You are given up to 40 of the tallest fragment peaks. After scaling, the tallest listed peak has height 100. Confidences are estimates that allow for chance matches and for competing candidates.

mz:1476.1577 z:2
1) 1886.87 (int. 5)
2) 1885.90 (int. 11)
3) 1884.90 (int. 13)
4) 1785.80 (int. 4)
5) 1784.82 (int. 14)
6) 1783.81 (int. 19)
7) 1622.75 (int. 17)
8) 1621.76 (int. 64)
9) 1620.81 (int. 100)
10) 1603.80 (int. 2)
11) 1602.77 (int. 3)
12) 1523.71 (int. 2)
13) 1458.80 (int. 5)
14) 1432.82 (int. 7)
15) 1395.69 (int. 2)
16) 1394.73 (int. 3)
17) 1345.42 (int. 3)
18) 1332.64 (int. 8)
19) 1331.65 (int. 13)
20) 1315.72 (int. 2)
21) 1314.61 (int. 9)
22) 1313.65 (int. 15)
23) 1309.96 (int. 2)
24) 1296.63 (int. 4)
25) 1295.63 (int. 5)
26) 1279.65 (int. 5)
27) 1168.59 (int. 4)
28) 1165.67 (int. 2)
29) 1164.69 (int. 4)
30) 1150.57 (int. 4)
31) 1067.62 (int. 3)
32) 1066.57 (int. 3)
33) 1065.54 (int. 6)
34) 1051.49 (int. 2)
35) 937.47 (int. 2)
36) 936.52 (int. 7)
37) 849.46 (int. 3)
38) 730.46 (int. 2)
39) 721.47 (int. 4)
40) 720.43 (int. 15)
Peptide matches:
1. VYAGLDTSMETYPEDDVESEPTAYLR (secure)
Modified residues: none; Calculated monoisotopic mass: 2950.3066 Da; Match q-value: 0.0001; Source protein: Gfo/Idh/MocA-like oxidoreductase N-terminal domain-containing protein (CHLRE_07g342750v5, A0A2K3DKJ3); Organism: Chlamydomonas reinhardtii; Precursor neutral mass: 2950.301 Da
Fragment ions: 720.43 b7 or y6, 849.46 y7, 936.52 y8, 937.47 y8 isotope, 1065.54 y9, 1066.57 y9 isotope, 1067.62 b10, 1150.57 b11-H2O, 1164.69 y10, 1165.67 y10 isotope, 1168.59 b11, 1279.65 y11, 1313.65 b12-H2O, 1314.61 b12-H2O isotope, 1331.65 b12, 1332.64 b12 isotope, 1394.73 y12, 1395.69 y12 isotope, 1523.71 y13, 1602.77 y14-H2O, 1620.81 y14, 1621.76 y14 isotope, 1783.81 y15, 1784.82 y15 isotope, 1884.90 y16, 1885.90 y16 isotope, 1886.87 b17

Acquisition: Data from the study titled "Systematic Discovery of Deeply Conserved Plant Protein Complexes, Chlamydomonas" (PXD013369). Species sampled: Chlamydomonas reinhardtii. Peptides were produced with trypsin as the protease. Fragmentation = CID. Fragments were measured at unit resolution, so match them within 0.5 m/z.